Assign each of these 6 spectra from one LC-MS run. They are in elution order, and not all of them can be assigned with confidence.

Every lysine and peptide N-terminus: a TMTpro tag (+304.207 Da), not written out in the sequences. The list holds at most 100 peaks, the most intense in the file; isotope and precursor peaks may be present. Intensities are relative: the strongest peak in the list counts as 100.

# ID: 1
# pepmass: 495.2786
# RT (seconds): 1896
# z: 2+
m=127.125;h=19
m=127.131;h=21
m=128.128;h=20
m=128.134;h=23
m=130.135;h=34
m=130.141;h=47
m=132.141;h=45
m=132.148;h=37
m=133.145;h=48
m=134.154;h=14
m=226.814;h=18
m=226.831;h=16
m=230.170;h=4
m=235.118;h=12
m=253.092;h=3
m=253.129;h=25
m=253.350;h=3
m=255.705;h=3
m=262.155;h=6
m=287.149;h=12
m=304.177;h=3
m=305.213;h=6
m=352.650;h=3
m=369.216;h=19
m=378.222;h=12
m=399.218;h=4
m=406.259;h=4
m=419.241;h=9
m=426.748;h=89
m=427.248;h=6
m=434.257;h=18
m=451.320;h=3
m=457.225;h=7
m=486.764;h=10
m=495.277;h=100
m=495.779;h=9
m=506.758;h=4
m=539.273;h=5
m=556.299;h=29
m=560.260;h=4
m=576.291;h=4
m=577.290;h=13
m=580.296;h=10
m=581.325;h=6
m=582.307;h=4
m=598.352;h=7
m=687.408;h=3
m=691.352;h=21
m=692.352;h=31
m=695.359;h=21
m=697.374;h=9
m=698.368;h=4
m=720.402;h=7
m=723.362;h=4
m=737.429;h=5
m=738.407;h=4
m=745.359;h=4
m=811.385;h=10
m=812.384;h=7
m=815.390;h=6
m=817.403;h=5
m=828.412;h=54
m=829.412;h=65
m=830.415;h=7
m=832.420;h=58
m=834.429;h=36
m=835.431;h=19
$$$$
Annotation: no assignments
Call: unidentified

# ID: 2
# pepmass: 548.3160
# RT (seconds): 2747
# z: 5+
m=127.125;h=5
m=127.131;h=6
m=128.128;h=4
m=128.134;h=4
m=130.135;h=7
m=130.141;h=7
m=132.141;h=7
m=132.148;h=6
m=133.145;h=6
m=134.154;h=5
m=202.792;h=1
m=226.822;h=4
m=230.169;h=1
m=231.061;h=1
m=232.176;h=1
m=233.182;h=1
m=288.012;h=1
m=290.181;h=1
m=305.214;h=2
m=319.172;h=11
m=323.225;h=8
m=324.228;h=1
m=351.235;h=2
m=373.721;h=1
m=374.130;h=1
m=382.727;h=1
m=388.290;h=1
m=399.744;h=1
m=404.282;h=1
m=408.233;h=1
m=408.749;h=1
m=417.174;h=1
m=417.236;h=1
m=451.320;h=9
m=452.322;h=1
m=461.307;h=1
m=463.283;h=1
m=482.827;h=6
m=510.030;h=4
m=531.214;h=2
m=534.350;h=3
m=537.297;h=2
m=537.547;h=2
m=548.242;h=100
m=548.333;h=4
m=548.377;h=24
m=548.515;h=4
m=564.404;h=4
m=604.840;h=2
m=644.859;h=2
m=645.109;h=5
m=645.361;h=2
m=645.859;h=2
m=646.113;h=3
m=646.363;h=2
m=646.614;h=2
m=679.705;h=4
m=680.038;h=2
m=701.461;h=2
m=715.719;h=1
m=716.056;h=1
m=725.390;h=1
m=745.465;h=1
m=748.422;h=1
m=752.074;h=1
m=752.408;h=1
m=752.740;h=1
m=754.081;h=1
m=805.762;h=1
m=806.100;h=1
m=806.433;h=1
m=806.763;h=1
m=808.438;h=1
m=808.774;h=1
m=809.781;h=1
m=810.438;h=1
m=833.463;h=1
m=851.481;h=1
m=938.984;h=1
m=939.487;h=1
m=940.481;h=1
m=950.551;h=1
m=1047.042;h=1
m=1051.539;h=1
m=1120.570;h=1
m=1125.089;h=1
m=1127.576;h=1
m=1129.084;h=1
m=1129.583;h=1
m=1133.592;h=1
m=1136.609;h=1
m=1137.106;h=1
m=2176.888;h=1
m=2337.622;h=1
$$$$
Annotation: no assignments
Call: no peptide assigned

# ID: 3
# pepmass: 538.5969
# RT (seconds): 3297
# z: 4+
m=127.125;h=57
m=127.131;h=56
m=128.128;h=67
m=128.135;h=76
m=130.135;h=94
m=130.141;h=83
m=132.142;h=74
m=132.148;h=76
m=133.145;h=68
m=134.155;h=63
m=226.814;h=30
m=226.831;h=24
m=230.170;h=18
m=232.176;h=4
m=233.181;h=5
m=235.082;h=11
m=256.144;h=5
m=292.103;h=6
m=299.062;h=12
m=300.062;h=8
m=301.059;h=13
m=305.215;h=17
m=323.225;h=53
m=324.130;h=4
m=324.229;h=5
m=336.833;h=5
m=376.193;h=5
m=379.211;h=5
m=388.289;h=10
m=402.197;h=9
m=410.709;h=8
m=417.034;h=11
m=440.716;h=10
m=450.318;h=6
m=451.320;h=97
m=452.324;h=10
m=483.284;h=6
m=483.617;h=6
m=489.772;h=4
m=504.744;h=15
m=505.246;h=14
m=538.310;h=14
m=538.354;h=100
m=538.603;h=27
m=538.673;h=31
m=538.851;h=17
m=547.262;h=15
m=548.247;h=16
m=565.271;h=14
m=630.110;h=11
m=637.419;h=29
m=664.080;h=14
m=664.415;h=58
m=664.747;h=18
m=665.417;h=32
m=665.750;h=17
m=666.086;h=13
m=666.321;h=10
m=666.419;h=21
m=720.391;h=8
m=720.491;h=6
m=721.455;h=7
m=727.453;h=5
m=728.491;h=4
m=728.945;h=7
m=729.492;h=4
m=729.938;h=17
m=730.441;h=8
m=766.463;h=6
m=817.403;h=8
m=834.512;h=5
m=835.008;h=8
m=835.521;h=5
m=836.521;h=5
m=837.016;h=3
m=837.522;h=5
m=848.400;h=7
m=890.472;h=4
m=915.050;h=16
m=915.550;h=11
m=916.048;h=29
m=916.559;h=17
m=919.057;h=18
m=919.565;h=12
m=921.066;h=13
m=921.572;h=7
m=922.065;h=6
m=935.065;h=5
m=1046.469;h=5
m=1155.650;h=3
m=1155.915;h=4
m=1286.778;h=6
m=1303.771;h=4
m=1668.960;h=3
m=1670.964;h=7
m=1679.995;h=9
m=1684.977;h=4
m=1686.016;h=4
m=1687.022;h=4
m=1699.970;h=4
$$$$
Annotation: no assignments
Call: not identified

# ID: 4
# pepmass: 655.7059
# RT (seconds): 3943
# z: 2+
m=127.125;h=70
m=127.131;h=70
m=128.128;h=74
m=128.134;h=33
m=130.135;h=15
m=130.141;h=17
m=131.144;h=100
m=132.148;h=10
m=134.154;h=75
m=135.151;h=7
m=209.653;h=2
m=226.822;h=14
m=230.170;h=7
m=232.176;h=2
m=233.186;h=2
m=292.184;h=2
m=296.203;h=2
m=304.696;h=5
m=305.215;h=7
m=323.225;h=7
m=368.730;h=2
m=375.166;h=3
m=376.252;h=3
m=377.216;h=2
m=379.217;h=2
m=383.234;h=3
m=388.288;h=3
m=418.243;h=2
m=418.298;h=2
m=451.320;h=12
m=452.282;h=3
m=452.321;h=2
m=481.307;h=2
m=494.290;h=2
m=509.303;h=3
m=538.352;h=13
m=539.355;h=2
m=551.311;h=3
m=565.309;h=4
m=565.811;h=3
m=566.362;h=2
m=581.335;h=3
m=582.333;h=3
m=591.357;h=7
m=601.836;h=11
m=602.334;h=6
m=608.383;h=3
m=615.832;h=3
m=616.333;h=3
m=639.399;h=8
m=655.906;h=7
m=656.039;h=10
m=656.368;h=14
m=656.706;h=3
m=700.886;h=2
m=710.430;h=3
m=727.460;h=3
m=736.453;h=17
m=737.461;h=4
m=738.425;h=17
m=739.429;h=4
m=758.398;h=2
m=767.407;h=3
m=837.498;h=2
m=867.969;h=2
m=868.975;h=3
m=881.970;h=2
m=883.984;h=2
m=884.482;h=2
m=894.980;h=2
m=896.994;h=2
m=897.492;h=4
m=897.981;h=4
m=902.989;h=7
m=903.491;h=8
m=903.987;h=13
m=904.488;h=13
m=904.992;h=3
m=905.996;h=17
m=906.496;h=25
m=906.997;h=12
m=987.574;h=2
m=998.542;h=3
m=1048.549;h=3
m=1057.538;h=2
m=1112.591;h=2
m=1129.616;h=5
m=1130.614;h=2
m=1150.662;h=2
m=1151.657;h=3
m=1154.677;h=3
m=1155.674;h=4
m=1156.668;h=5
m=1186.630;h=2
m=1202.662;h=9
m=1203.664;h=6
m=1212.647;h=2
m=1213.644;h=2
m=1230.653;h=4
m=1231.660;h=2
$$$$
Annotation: no assignments
Call: no peptide assigned
Seems to contain ions of: FRFPYNTPTSK, charge 3, m/z 656.04; its peaks: 451.320 y1 | 538.352 y2 | 608.383 b2 | 639.399 y3 | 736.453 y4 | 837.498 y5 | 1129.616 b6 | 1230.653 b7

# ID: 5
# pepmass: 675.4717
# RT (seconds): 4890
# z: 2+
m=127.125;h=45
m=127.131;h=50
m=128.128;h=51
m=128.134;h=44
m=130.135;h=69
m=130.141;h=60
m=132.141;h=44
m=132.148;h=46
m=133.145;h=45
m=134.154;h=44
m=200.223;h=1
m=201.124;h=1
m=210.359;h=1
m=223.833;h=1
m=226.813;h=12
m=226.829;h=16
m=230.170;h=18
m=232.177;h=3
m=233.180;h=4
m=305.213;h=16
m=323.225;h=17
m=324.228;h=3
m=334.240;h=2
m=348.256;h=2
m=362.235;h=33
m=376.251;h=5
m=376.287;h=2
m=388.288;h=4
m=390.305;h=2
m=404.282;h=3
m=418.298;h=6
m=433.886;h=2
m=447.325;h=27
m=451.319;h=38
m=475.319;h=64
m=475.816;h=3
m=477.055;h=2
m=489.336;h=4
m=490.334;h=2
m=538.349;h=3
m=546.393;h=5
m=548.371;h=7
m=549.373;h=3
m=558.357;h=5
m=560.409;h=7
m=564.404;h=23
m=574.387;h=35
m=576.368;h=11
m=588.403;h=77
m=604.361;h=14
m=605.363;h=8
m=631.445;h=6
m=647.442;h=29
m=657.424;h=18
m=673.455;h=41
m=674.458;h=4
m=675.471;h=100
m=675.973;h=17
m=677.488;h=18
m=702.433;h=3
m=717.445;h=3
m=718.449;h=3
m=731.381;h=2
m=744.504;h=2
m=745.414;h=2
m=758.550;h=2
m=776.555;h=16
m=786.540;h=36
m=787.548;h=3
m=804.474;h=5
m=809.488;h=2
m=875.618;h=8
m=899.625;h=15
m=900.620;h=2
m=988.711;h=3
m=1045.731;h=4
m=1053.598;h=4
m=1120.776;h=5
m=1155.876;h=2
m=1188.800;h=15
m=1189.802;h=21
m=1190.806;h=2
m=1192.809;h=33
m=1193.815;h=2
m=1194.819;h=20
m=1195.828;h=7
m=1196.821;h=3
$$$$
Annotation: 451.319 y1 | 564.404 y2 | 677.488 y3 | 376.251 b1 | 489.336 b2 | 673.455 b4 | 786.540 b5 | 899.625 b6 | 546.393 y2-18 | 348.256 a1 | 758.550 a5 | 675.471 prec^2 | 305.213 whole tag | 127.125 tag reporter | 127.131 tag reporter | 128.128 tag reporter | 128.134 tag reporter | 130.135 tag reporter | 130.141 tag reporter | 132.141 tag reporter | 132.148 tag reporter | 133.145 tag reporter | 134.154 tag reporter | 490.334 b2 M+1 | 674.458 b4 M+1 | 675.973 prec^2 M+1 | 787.548 b5 M+1
Call: ALALLLK
Probability correct: 0.35
Other contenders: AIALLIK [0.05]
The sequence fits with Ile and with Leu.

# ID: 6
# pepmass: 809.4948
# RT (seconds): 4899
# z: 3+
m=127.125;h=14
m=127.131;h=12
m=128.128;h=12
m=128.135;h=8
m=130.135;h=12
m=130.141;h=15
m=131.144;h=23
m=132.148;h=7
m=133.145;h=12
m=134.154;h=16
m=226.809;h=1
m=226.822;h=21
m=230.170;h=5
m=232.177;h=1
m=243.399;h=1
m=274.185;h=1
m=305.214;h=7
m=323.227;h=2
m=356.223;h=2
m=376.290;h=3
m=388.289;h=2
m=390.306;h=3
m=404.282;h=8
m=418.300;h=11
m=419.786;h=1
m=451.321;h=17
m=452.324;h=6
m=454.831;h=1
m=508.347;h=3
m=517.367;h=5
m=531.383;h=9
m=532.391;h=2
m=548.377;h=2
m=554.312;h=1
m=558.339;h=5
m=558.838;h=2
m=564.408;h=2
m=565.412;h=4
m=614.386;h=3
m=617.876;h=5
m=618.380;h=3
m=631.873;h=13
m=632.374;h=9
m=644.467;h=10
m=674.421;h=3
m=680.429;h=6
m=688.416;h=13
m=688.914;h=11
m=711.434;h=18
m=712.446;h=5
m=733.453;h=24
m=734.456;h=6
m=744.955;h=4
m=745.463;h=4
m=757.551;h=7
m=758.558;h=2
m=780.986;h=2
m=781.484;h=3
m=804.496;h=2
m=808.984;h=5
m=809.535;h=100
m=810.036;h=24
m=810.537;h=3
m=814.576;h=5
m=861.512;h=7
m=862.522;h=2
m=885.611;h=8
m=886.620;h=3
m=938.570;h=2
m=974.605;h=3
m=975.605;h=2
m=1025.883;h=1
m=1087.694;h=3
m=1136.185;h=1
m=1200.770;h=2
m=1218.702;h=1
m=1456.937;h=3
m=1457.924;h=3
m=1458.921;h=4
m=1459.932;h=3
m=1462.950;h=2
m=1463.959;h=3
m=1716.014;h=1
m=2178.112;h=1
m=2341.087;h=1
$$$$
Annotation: 451.321 y1 | 614.386 y2 | 711.434 y3 | 356.223 y3^2 | 938.570 y6 | 419.786 b2^2 | 558.339 b4^2 | 631.873 b5^2 | 688.416 b6^2 | 744.955 b7^2 | 1716.014 b10 | 305.214 whole tag | 127.125 tag reporter | 127.131 tag reporter | 128.128 tag reporter | 128.135 tag reporter | 130.135 tag reporter | 130.141 tag reporter | 131.144 tag reporter | 132.148 tag reporter | 133.145 tag reporter | 134.154 tag reporter | 452.324 y1 M+1 | 558.838 b4^2 M+1 | 632.374 b5^2 M+1 | 688.914 b6^2 M+1 | 745.463 b7^2 M+1
Call: KTYNFLIAGVPYK
Probability correct: 0.85
Modifications: only the fixed ones; Chemical formula: C98[13C]21H187N19[15N]6O27; Error: +2.9 ppm; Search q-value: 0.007; Source protein: Cell division protein ZapA (Bd1185, Q6MNQ5); Location: 6-18
Another precursor seems to contribute: IILLGAPGAGK, charge 2, m/z 809.53; its peaks: 531.383 b2 | 644.467 b3 | 733.453 y5 | 757.551 b4 | 804.496 y6 | 814.576 b5 | 861.512 y7 | 885.611 b6 | 1200.770 y10

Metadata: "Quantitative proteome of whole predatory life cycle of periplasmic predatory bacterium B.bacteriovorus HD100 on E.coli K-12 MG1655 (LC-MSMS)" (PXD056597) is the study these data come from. Species sampled: Bdellovibrio bacteriovorus HD100. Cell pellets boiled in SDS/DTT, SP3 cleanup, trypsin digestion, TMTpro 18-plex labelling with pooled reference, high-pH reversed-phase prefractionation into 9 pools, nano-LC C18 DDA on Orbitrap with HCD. Sample conditions: strain: HD100 and K-12 MG1655; material: cell pellet; genotype: wild type; medium: Ca/HEPES buffer. The sample was digested using trypsin. Instrument for these spectra: Orbitrap Fusion Lumos.